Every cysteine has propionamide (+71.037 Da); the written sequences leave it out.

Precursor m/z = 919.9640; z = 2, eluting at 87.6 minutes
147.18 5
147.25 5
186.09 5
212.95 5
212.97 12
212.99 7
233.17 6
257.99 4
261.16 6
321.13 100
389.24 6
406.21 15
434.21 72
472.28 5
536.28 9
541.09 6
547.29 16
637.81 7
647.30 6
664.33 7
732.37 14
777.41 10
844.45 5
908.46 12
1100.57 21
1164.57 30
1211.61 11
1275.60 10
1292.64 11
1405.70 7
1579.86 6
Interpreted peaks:
m/z 321.13: b2
m/z 434.21: b3
m/z 1164.57: y10
m/z 1100.57: y10-CH4SO
m/z 547.29: b4
m/z 406.21: a3
m/z 732.37: b6
m/z 908.46: y7
m/z 1292.64: y11
m/z 1275.60: y11-NH3
m/z 777.41: y6
m/z 536.28: y4
m/z 637.81: y11-H2O²⁺
m/z 1405.70: y12
m/z 664.33: y5
m/z 261.16: internal FL
m/z 233.17: internal FL-CO
m/z 389.24: y3
m/z 647.30: y5-NH3
m/z 186.09: internal QG
m/z 844.45: y7-CH4SO
m/z 472.28: y4-CH4SO
Peptide call: [Acetyl]-MFLLQGAQMLQM[Oxidation]LEK (confidence 99%)
PTMs: acetylation on the N-terminus and oxidation on M12
Precursor error: -0.3 ppm
Share of listed intensity explained: 87%
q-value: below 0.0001
Stretches of unproven order: M1-F2, A7-Q8, L13-K15

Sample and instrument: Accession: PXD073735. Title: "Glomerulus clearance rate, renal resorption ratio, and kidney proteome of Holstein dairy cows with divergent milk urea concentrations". The sample is from Bos taurus. Experimental condition: strain: German Holstein; material: kidney cortex and medulla; medium: total mixed ration, 15% crude protein. The protease here was trypsin. Which instrument? Q Exactive HF.